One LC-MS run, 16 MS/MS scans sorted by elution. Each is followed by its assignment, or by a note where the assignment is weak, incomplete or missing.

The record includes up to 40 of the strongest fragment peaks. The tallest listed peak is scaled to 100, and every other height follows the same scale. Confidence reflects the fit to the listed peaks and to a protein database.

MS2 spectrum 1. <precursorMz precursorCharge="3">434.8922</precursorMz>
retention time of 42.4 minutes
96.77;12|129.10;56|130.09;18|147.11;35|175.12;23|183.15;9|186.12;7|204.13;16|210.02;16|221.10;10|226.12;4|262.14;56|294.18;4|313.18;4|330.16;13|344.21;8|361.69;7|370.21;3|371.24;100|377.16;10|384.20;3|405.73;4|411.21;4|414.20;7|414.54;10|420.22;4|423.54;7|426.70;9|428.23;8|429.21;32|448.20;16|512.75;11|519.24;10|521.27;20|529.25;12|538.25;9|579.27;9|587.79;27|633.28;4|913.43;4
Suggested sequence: KVEK(+57.02)QNAADDK
Match probability: 55%
Alternatives: KVE(+57.02)KQNAADDK, 15%
Same sequence; the site is what is uncertain.
Neutral mass: 1301.655 Da
Peak annotations for the leading candidate:
96.77;12 = unassigned|129.10;56 = y1-H2O|130.09;18 = y1-NH3|147.11;35 = y1|175.12;23 = unassigned|183.15;9 = unassigned|186.12;7 = unassigned|204.13;16 = unassigned|210.02;16 = unassigned|221.10;10 = unassigned|226.12;4 = unassigned|262.14;56 = y2|294.18;4 = unassigned|313.18;4 = unassigned|330.16;13 = unassigned|344.21;8 = unassigned|361.69;7 = unassigned|370.21;3 = unassigned|371.24;100 = unassigned|377.16;10 = y3|384.20;3 = b6-NH3(2+)|405.73;4 = unassigned|411.21;4 = unassigned|414.20;7 = unassigned|414.54;10 = unassigned|420.22;4 = unassigned|423.54;7 = unassigned|426.70;9 = unassigned|428.23;8 = b7(2+)|429.21;32 = p-NH3(3+)|448.20;16 = y4|512.75;11 = b9-NH3(2+)|519.24;10 = y5|521.27;20 = b9(2+)|529.25;12 = y9-H2O(2+)|538.25;9 = y9(2+)|579.27;9 = y10-NH3(2+)|587.79;27 = y10(2+)|633.28;4 = y6|913.43;4 = unassigned

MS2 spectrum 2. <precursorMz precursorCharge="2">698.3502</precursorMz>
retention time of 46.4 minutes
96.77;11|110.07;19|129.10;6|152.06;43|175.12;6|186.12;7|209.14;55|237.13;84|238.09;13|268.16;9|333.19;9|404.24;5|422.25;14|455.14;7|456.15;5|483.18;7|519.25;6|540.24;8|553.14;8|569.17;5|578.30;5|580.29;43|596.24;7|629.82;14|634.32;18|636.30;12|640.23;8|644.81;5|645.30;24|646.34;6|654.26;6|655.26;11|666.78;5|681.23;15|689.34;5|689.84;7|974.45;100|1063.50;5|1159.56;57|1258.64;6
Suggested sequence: HVK(+57.02)PTQEGETGR
Match probability: 90%
Alternatives: none
Matched intensity: 62%
Bonds covered: 6 of 11
Neutral mass: 1394.686 Da
Residues the ladder does not order: P4-E7, G8-E9, T10-G11
Peak annotations:
96.77;11 = unassigned|110.07;19 = Imm-H|129.10;6 = unassigned|152.06;43 = unassigned|175.12;6 = y1|186.12;7 = unassigned|209.14;55 = a2|237.13;84 = b2|238.09;13 = unassigned|268.16;9 = unassigned|333.19;9 = y3|404.24;5 = b3-H2O|422.25;14 = b3|455.14;7 = unassigned|456.15;5 = unassigned|483.18;7 = unassigned|519.25;6 = y5|540.24;8 = unassigned|553.14;8 = unassigned|569.17;5 = unassigned|578.30;5 = unassigned|580.29;43 = y10(2+)|596.24;7 = unassigned|629.82;14 = y11(2+)|634.32;18 = unassigned|636.30;12 = unassigned|640.23;8 = unassigned|644.81;5 = unassigned|645.30;24 = unassigned|646.34;6 = unassigned|654.26;6 = unassigned|655.26;11 = unassigned|666.78;5 = unassigned|681.23;15 = unassigned|689.34;5 = unassigned|689.84;7 = p-NH3(2+)|974.45;100 = y9|1063.50;5 = unassigned|1159.56;57 = y10|1258.64;6 = y11

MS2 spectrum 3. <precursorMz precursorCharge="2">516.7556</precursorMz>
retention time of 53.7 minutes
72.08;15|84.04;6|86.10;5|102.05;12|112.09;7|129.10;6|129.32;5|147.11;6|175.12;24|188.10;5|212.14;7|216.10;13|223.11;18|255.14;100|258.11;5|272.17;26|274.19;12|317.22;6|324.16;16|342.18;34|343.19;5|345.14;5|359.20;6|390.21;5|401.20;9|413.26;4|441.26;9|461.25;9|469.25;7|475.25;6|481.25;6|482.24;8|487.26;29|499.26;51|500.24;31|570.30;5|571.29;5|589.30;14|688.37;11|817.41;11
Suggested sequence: NTEVQAASGR
Match probability: 99%
Alternatives: none
Matched intensity: 25%
Bonds covered: 6 of 9
Neutral mass: 1031.497 Da
Residues the ladder does not order: N1-T2, A7-G9
Peak annotations:
72.08;15 = Imm-V|84.04;6 = Imm-E-H2O|86.10;5 = unassigned|102.05;12 = Imm-E|112.09;7 = Imm-R-NH3|129.10;6 = unassigned|129.32;5 = unassigned|147.11;6 = unassigned|175.12;24 = y1|188.10;5 = a2|212.14;7 = unassigned|216.10;13 = b2|223.11;18 = unassigned|255.14;100 = unassigned|258.11;5 = unassigned|272.17;26 = unassigned|274.19;12 = unassigned|317.22;6 = unassigned|324.16;16 = unassigned|342.18;34 = unassigned|343.19;5 = unassigned|345.14;5 = b3|359.20;6 = unassigned|390.21;5 = y4|401.20;9 = unassigned|413.26;4 = unassigned|441.26;9 = unassigned|461.25;9 = y5|469.25;7 = unassigned|475.25;6 = unassigned|481.25;6 = unassigned|482.24;8 = unassigned|487.26;29 = unassigned|499.26;51 = unassigned|500.24;31 = unassigned|570.30;5 = unassigned|571.29;5 = y6-H2O|589.30;14 = y6|688.37;11 = y7|817.41;11 = y8

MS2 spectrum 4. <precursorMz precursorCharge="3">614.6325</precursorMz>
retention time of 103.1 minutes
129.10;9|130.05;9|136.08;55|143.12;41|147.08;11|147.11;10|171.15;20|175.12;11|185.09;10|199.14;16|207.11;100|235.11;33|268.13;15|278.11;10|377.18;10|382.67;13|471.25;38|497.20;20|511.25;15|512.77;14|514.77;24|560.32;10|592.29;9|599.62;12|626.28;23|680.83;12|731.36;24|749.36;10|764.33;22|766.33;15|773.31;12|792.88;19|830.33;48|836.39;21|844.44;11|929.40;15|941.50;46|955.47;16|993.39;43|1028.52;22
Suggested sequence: (+57.02)-LSSHLQQNIHDYSSR
Match probability: 35%
Alternatives: none
Neutral mass: 1840.876 Da
Peak annotations:
129.10;9 = unassigned|130.05;9 = unassigned|136.08;55 = Imm-Y|143.12;41 = a1|147.08;11 = unassigned|147.11;10 = unassigned|171.15;20 = unassigned|175.12;11 = y1|185.09;10 = unassigned|199.14;16 = unassigned|207.11;100 = unassigned|235.11;33 = unassigned|268.13;15 = unassigned|278.11;10 = unassigned|377.18;10 = unassigned|382.67;13 = y6(2+)|471.25;38 = unassigned|497.20;20 = unassigned|511.25;15 = unassigned|512.77;14 = unassigned|514.77;24 = unassigned|560.32;10 = unassigned|592.29;9 = unassigned|599.62;12 = unassigned|626.28;23 = unassigned|680.83;12 = y11(2+)|731.36;24 = unassigned|749.36;10 = y12(2+)|764.33;22 = y6|766.33;15 = unassigned|773.31;12 = unassigned|792.88;19 = y13(2+)|830.33;48 = unassigned|836.39;21 = y14(2+)|844.44;11 = unassigned|929.40;15 = unassigned|941.50;46 = unassigned|955.47;16 = unassigned|993.39;43 = unassigned|1028.52;22 = unassigned

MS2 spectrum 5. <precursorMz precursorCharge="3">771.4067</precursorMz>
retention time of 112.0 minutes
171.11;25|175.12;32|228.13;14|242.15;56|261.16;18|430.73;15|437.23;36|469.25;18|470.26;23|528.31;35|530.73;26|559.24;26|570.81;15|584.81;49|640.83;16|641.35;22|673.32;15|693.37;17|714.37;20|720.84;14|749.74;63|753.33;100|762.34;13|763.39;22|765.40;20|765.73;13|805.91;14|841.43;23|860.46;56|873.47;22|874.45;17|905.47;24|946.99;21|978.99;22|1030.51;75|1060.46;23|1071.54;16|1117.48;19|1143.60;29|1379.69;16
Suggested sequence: AVAIM(+15.99)KASATAHIGETNTPGLGGK selected as M+1
Match probability: 90%
Alternatives: none
Matched intensity: 50%
Bonds covered: 11 of 23
Neutral mass: 2311.198 Da (M+1 peak)
Residues the ladder does not order: A1-V2, S8-A11, G14-T18, P19-L21, G22-K24
Peak annotations:
171.11;25 = b2|175.12;32 = unassigned|228.13;14 = internal-GLG|242.15;56 = b3|261.16;18 = y3|430.73;15 = unassigned|437.23;36 = unassigned|469.25;18 = unassigned|470.26;23 = unassigned|528.31;35 = y6|530.73;26 = unassigned|559.24;26 = unassigned|570.81;15 = unassigned|584.81;49 = b12(2+)|640.83;16 = y13(2+)|641.35;22 = b13(2+)|673.32;15 = unassigned|693.37;17 = unassigned|714.37;20 = y22(3+)|720.84;14 = unassigned|749.74;63 = p-CH4SO(3+)|753.33;100 = unassigned|762.34;13 = unassigned|763.39;22 = unassigned|765.40;20 = p-NH3(3+)|765.73;13 = unassigned|805.91;14 = y17(2+)|841.43;23 = y18(2+)|860.46;56 = unassigned|873.47;22 = unassigned|874.45;17 = unassigned|905.47;24 = y19(2+)|946.99;21 = y20-CH4SO(2+)|978.99;22 = y20(2+)|1030.51;75 = y11|1060.46;23 = unassigned|1071.54;16 = unassigned|1117.48;19 = unassigned|1143.60;29 = y12|1379.69;16 = unassigned

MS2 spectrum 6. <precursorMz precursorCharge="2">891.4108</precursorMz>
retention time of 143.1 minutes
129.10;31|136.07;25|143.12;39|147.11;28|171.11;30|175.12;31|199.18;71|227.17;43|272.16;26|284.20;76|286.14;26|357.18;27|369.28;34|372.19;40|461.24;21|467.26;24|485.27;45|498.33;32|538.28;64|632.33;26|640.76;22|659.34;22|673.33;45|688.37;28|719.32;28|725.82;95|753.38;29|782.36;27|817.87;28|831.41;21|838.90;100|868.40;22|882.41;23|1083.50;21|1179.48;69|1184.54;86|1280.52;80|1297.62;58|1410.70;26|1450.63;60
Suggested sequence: unidentified
Neutral mass: 1780.807 Da

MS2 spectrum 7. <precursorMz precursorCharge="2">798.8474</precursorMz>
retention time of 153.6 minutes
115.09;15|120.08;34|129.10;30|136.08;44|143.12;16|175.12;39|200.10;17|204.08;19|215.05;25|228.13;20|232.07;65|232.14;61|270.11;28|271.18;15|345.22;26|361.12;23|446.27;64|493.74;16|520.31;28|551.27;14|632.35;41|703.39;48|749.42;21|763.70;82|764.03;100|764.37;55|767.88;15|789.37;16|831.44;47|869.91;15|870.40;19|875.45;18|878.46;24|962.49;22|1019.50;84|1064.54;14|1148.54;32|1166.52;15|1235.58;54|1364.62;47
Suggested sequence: AC(+57.02)ESEGMQAWTIGR selected as M+1
Match probability: 99%
Alternatives: none
Matched intensity: 50%
Bonds covered: 12 of 13
Neutral mass: 1595.680 Da (M+1 peak)
Residues the ladder does not order: A1-C2
Peak annotations:
115.09;15 = unassigned|120.08;34 = unassigned|129.10;30 = unassigned|136.08;44 = unassigned|143.12;16 = unassigned|175.12;39 = y1|200.10;17 = internal-QA|204.08;19 = a2|215.05;25 = unassigned|228.13;20 = unassigned|232.07;65 = b2|232.14;61 = y2|270.11;28 = unassigned|271.18;15 = unassigned|345.22;26 = y3|361.12;23 = b3|446.27;64 = y4|493.74;16 = unassigned|520.31;28 = unassigned|551.27;14 = unassigned|632.35;41 = y5|703.39;48 = y6|749.42;21 = unassigned|763.70;82 = unassigned|764.03;100 = unassigned|764.37;55 = unassigned|767.88;15 = unassigned|789.37;16 = unassigned|831.44;47 = y7|869.91;15 = unassigned|870.40;19 = unassigned|875.45;18 = unassigned|878.46;24 = unassigned|962.49;22 = y8|1019.50;84 = y9|1064.54;14 = unassigned|1148.54;32 = y10|1166.52;15 = unassigned|1235.58;54 = y11|1364.62;47 = y12

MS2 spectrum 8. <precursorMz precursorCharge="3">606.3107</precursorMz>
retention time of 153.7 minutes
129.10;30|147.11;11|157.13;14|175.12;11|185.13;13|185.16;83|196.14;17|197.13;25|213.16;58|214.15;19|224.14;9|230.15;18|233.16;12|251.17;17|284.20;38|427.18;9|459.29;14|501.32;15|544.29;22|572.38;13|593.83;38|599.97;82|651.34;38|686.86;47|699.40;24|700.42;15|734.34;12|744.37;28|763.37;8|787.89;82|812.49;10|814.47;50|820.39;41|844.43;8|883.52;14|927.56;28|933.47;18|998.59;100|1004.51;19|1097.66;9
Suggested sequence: QLSDADVTEQIDGLRR selected as M+1
Match probability: 99%
Alternatives: none
Matched intensity: 38%
Bonds covered: 9 of 15
Neutral mass: 1815.910 Da (M+1 peak)
Residues the ladder does not order: T8-D12, G13-R15
Peak annotations:
129.10;30 = unassigned|147.11;11 = unassigned|157.13;14 = unassigned|175.12;11 = y1|185.13;13 = unassigned|185.16;83 = unassigned|196.14;17 = unassigned|197.13;25 = unassigned|213.16;58 = unassigned|214.15;19 = a2|224.14;9 = b2-H2O|230.15;18 = unassigned|233.16;12 = unassigned|251.17;17 = y4(2+)|284.20;38 = unassigned|427.18;9 = b4-NH3|459.29;14 = unassigned|501.32;15 = y4|544.29;22 = y9(2+)|572.38;13 = unassigned|593.83;38 = y10(2+)|599.97;82 = p-H2O(3+)|651.34;38 = y11(2+)|686.86;47 = y12(2+)|699.40;24 = unassigned|700.42;15 = unassigned|734.34;12 = unassigned|744.37;28 = y13(2+)|763.37;8 = unassigned|787.89;82 = y14(2+)|812.49;10 = unassigned|814.47;50 = unassigned|820.39;41 = unassigned|844.43;8 = y15(2+)|883.52;14 = unassigned|927.56;28 = unassigned|933.47;18 = unassigned|998.59;100 = unassigned|1004.51;19 = unassigned|1097.66;9 = unassigned

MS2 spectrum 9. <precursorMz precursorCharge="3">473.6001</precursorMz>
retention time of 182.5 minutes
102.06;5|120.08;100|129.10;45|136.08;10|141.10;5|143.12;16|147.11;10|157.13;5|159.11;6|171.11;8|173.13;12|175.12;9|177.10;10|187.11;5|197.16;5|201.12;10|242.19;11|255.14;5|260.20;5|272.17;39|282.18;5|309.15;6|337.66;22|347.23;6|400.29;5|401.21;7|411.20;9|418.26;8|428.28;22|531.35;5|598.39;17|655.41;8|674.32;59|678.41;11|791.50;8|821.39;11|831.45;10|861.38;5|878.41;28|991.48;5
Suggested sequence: KVSILGFGS(-18.01)FEPR
Match probability: 80%
Alternatives: KVSILGFGSFE(-18.01)PR, 10%
Same sequence; the site is what is uncertain.
Neutral mass: 1417.778 Da
Peak annotations for the leading candidate:
102.06;5 = Imm-E|120.08;100 = Imm-F|129.10;45 = unassigned|136.08;10 = unassigned|141.10;5 = unassigned|143.12;16 = internal-LG-CO|147.11;10 = unassigned|157.13;5 = unassigned|159.11;6 = internal-VS-CO|171.11;8 = internal-LG|173.13;12 = internal-SI-CO|175.12;9 = y1|177.10;10 = unassigned|187.11;5 = internal-VS|197.16;5 = unassigned|201.12;10 = internal-SI|242.19;11 = unassigned|255.14;5 = y2-NH3|260.20;5 = unassigned|272.17;39 = y2|282.18;5 = unassigned|309.15;6 = y5(2+)|337.66;22 = y6(2+)|347.23;6 = unassigned|400.29;5 = a4|401.21;7 = y3|411.20;9 = y7(2+)|418.26;8 = unassigned|428.28;22 = b4|531.35;5 = unassigned|598.39;17 = b6|655.41;8 = unassigned|674.32;59 = y6|678.41;11 = unassigned|791.50;8 = unassigned|821.39;11 = y7|831.45;10 = unassigned|861.38;5 = y8-NH3|878.41;28 = y8|991.48;5 = unassigned

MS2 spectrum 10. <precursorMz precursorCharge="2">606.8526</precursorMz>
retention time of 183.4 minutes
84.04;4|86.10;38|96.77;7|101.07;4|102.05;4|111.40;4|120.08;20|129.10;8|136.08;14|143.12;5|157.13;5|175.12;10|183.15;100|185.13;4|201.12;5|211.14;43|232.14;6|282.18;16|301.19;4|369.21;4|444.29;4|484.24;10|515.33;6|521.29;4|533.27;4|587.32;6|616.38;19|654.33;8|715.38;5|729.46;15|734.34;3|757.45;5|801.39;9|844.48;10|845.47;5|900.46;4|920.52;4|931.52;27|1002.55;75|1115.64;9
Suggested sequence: unknown
Neutral mass: 1211.691 Da

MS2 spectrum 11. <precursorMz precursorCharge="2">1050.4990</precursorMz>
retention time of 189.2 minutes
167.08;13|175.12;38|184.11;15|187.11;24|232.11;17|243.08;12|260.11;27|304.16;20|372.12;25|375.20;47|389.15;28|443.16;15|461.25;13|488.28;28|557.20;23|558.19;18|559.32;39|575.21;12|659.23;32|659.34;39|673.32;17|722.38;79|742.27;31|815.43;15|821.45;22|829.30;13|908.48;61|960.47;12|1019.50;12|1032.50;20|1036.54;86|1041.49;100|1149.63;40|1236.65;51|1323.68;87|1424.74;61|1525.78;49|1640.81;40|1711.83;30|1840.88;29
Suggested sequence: QMEADTTSSIQSVYALAER
Match probability: 99%
Alternatives: none
Matched intensity: 85%
Bonds covered: 17 of 18
Neutral mass: 2098.983 Da
Residues the ladder does not order: Q1-M2
Peak annotations:
167.08;13 = unassigned|175.12;38 = y1|184.11;15 = unassigned|187.11;24 = internal-SV|232.11;17 = a2|243.08;12 = b2-NH3|260.11;27 = b2|304.16;20 = y2|372.12;25 = b3-NH3|375.20;47 = y3|389.15;28 = b3|443.16;15 = b4-NH3|461.25;13 = unassigned|488.28;28 = y4|557.20;23 = b5-H2O|558.19;18 = b5-NH3|559.32;39 = y5|575.21;12 = b5|659.23;32 = b6-NH3|659.34;39 = unassigned|673.32;17 = unassigned|722.38;79 = y6|742.27;31 = unassigned|815.43;15 = unassigned|821.45;22 = y7|829.30;13 = unassigned|908.48;61 = y8|960.47;12 = unassigned|1019.50;12 = unassigned|1032.50;20 = unassigned|1036.54;86 = y9|1041.49;100 = p-H2O(2+)|1149.63;40 = y10|1236.65;51 = y11|1323.68;87 = y12|1424.74;61 = y13|1525.78;49 = y14|1640.81;40 = y15|1711.83;30 = y16|1840.88;29 = y17

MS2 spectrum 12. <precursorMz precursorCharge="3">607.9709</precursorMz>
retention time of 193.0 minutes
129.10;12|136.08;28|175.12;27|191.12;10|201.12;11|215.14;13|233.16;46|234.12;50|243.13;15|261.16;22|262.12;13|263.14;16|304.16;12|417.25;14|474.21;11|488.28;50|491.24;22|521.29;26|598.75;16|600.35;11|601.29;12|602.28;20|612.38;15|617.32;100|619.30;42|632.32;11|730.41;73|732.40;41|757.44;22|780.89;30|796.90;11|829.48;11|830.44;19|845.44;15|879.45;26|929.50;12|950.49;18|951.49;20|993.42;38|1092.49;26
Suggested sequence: NFGSK(+57.02)SADEVIEALER
Match probability: 45%
Alternatives: NFGSKSADE(+57.02)VIEALER, 10%; NFGSKSAD(+57.02)EVIEALER, 10%
Same sequence; the site is what is uncertain.
Neutral mass: 1820.891 Da
Peak annotations for the leading candidate:
129.10;12 = unassigned|136.08;28 = unassigned|175.12;27 = y1|191.12;10 = unassigned|201.12;11 = unassigned|215.14;13 = internal-IE-CO|233.16;46 = unassigned|234.12;50 = a2|243.13;15 = internal-IE|261.16;22 = unassigned|262.12;13 = b2|263.14;16 = unassigned|304.16;12 = y2|417.25;14 = y3|474.21;11 = unassigned|488.28;50 = y4|491.24;22 = unassigned|521.29;26 = unassigned|598.75;16 = unassigned|600.35;11 = unassigned|601.29;12 = unassigned|602.28;20 = unassigned|612.38;15 = unassigned|617.32;100 = y5|619.30;42 = unassigned|632.32;11 = unassigned|730.41;73 = y6|732.40;41 = unassigned|757.44;22 = unassigned|780.89;30 = y14(2+)|796.90;11 = unassigned|829.48;11 = y7|830.44;19 = unassigned|845.44;15 = unassigned|879.45;26 = unassigned|929.50;12 = unassigned|950.49;18 = unassigned|951.49;20 = unassigned|993.42;38 = b9|1092.49;26 = b10

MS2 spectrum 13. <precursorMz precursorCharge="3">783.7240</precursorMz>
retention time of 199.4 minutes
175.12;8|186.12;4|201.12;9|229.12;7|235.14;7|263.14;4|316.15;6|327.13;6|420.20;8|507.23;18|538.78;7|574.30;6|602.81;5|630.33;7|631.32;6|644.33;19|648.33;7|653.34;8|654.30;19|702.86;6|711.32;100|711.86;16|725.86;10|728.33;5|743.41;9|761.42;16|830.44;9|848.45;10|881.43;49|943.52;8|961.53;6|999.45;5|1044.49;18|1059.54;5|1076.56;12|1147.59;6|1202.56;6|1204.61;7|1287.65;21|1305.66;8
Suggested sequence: EVYK(+57.02)ALSIDAGTYVAGFSNMR
Match probability: 70%
Alternatives: none
Neutral mass: 2348.150 Da
Peak annotations:
175.12;8 = y1|186.12;4 = unassigned|201.12;9 = a2|229.12;7 = b2|235.14;7 = internal-VY-CO|263.14;4 = internal-VY|316.15;6 = internal-SID|327.13;6 = unassigned|420.20;8 = y3|507.23;18 = y4|538.78;7 = b9(2+)|574.30;6 = b10(2+)|602.81;5 = b11(2+)|630.33;7 = b5-H2O|631.32;6 = unassigned|644.33;19 = b12-H2O(2+)|648.33;7 = b5|653.34;8 = b12(2+)|654.30;19 = y5|702.86;6 = unassigned|711.32;100 = y6|711.86;16 = unassigned|725.86;10 = b13-H2O(2+)|728.33;5 = unassigned|743.41;9 = b6-H2O|761.42;16 = b6|830.44;9 = b7-H2O|848.45;10 = b7|881.43;49 = y8|943.52;8 = b8-H2O|961.53;6 = b8|999.45;5 = unassigned|1044.49;18 = y9|1059.54;5 = unassigned|1076.56;12 = b9|1147.59;6 = b10|1202.56;6 = y11|1204.61;7 = b11|1287.65;21 = b12-H2O|1305.66;8 = b12

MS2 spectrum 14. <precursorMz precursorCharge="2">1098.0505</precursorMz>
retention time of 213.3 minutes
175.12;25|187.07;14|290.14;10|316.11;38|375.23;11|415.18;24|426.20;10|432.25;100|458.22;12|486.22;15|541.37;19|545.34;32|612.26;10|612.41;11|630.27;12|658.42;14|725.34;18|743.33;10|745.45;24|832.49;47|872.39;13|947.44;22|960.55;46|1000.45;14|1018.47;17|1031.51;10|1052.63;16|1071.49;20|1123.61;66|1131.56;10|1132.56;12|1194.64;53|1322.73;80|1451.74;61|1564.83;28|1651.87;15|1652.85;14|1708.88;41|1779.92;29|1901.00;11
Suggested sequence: ADEVAGSLEQAYQSSLIGSIR selected as M+1
Match probability: 99%
Alternatives: none
Matched intensity: 76%
Bonds covered: 18 of 20
Neutral mass: 2194.086 Da (M+1 peak)
Residues the ladder does not order: A1-D2, S19-I20
Peak annotations:
175.12;25 = y1|187.07;14 = b2|290.14;10 = unassigned|316.11;38 = b3|375.23;11 = y3|415.18;24 = b4|426.20;10 = unassigned|432.25;100 = y4|458.22;12 = a5|486.22;15 = b5|541.37;19 = unassigned|545.34;32 = y5|612.26;10 = b7-H2O|612.41;11 = unassigned|630.27;12 = b7|658.42;14 = y6|725.34;18 = b8-H2O|743.33;10 = unassigned|745.45;24 = y7|832.49;47 = y8|872.39;13 = b9|947.44;22 = unassigned|960.55;46 = y9|1000.45;14 = b10|1018.47;17 = unassigned|1031.51;10 = unassigned|1052.63;16 = unassigned|1071.49;20 = b11|1123.61;66 = y10|1131.56;10 = unassigned|1132.56;12 = unassigned|1194.64;53 = y11|1322.73;80 = unassigned|1451.74;61 = y13|1564.83;28 = y14|1651.87;15 = y15|1652.85;14 = unassigned|1708.88;41 = y16|1779.92;29 = y17|1901.00;11 = unassigned

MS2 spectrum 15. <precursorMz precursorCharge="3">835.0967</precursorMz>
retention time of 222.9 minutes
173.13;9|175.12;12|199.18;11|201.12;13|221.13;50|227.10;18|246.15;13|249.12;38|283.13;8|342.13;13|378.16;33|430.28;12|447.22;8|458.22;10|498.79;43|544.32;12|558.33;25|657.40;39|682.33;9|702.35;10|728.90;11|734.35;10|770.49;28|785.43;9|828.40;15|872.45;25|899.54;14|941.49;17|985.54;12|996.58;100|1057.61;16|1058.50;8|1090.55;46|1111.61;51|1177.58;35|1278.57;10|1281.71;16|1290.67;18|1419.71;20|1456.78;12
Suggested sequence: LSGEALMGNQGYGIDPEIVQAIAR selected as M+1
Match probability: 99%
Alternatives: none
Matched intensity: 53%
Bonds covered: 15 of 23
Neutral mass: 2502.268 Da (M+1 peak)
Residues the ladder does not order: L1-S2, G3-A5, L6-M7, N9-G11, P16-E17, A21-I22
Peak annotations:
173.13;9 = a2|175.12;12 = y1|199.18;11 = unassigned|201.12;13 = b2|221.13;50 = unassigned|227.10;18 = internal-PE|246.15;13 = y2|249.12;38 = unassigned|283.13;8 = unassigned|342.13;13 = internal-DPE|378.16;33 = unassigned|430.28;12 = y4|447.22;8 = unassigned|458.22;10 = b5|498.79;43 = y9(2+)|544.32;12 = unassigned|558.33;25 = y5|657.40;39 = y6|682.33;9 = unassigned|702.35;10 = b7|728.90;11 = unassigned|734.35;10 = unassigned|770.49;28 = y7|785.43;9 = unassigned|828.40;15 = unassigned|872.45;25 = y16(2+)|899.54;14 = unassigned|941.49;17 = unassigned|985.54;12 = unassigned|996.58;100 = y9|1057.61;16 = unassigned|1058.50;8 = b11|1090.55;46 = unassigned|1111.61;51 = y10|1177.58;35 = unassigned|1278.57;10 = b13|1281.71;16 = y12|1290.67;18 = unassigned|1419.71;20 = unassigned|1456.78;12 = unassigned

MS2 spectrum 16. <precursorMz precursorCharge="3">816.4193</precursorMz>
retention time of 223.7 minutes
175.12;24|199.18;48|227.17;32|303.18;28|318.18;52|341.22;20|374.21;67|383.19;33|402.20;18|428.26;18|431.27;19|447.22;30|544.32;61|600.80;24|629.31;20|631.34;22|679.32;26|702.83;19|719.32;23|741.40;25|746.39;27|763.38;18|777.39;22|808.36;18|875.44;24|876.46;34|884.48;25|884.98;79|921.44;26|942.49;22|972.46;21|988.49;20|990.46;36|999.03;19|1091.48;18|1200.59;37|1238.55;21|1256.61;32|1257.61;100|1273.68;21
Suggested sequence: LINYC(+57.02)LVVGGTGPLDEW(+15.99)GIAGAR
Match probability: 90%
Alternatives: none
Matched intensity: 52%
Bonds covered: 13 of 22
Neutral mass: 2446.236 Da
Residues the ladder does not order: Y4-L6, V8-T11, P13-L14, G18-I19, G21-A22
Peak annotations:
175.12;24 = y1|199.18;48 = a2|227.17;32 = b2|303.18;28 = y3|318.18;52 = unassigned|341.22;20 = b3|374.21;67 = y4|383.19;33 = internal-GPLD|402.20;18 = unassigned|428.26;18 = unassigned|431.27;19 = unassigned|447.22;30 = unassigned|544.32;61 = y6|600.80;24 = y11(2+)|629.31;20 = y12(2+)|631.34;22 = unassigned|679.32;26 = unassigned|702.83;19 = unassigned|719.32;23 = unassigned|741.40;25 = unassigned|746.39;27 = y7|763.38;18 = unassigned|777.39;22 = b6|808.36;18 = unassigned|875.44;24 = y8|876.46;34 = b7|884.48;25 = unassigned|884.98;79 = unassigned|921.44;26 = unassigned|942.49;22 = unassigned|972.46;21 = unassigned|988.49;20 = unassigned|990.46;36 = y9|999.03;19 = unassigned|1091.48;18 = unassigned|1200.59;37 = y11|1238.55;21 = unassigned|1256.61;32 = unassigned|1257.61;100 = y12|1273.68;21 = unassigned

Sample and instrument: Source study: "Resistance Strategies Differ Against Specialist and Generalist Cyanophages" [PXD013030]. Enzyme: trypsin. Run on Q Exactive, fragmented with HCD.